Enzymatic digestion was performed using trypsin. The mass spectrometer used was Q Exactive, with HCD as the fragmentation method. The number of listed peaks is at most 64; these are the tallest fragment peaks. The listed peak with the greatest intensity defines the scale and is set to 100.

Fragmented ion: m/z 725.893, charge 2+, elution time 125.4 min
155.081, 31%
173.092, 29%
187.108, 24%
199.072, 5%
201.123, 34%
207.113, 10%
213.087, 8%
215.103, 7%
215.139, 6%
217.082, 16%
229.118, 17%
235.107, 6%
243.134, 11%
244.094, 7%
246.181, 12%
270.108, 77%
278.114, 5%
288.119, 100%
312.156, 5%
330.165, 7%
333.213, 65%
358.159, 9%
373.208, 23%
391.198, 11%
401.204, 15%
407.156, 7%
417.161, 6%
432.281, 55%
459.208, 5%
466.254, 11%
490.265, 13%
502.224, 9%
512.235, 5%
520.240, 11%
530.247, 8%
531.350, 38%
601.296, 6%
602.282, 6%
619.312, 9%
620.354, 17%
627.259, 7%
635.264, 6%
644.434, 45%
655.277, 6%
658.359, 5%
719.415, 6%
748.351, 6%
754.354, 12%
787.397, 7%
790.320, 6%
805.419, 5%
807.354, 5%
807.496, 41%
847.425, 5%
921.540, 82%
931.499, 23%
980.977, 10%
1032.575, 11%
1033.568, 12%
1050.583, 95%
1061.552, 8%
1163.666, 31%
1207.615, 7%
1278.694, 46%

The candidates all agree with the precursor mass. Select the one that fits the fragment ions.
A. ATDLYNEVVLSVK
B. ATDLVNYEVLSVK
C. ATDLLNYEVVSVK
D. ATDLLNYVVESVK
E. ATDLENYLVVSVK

E - ATDLENYLVVSVK. Matched b and y ions: 10 for A, 8 for B, 10 for C, 8 for D and 15 for E.

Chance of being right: 99%
Peak assignments:
155.081 → b2-H2O
173.092 → b2
187.108 → int(VS)
199.072 → int(TD-H2O)
201.123 → int(DL-CO)
215.139 → int(LE-CO)
217.082 → int(TD)
229.118 → int(DL)
243.134 → int(LE)
244.094 → int(EN)
246.181 → y2
270.108 → b3-H2O
278.114 → int(NY)
288.119 → b3
312.156 → int(TDL-H2O)
330.165 → int(TDL)
333.213 → y3
358.159 → int(DLE)
373.208 → a4
391.198 → int(NYL)
401.204 → b4
407.156 → int(ENY)
432.281 → y4
459.208 → int(TDLE)
490.265 → int(NYLV)
512.235 → b5-H2O
520.240 → int(LENY)
530.247 → b5
531.350 → y5
627.259 → b6-NH3
644.434 → y6
790.320 → b7-NH3
807.354 → b7
807.496 → y7
921.540 → y8
1032.575 → y9-H2O
1050.583 → y9
1163.666 → y10
1278.694 → y11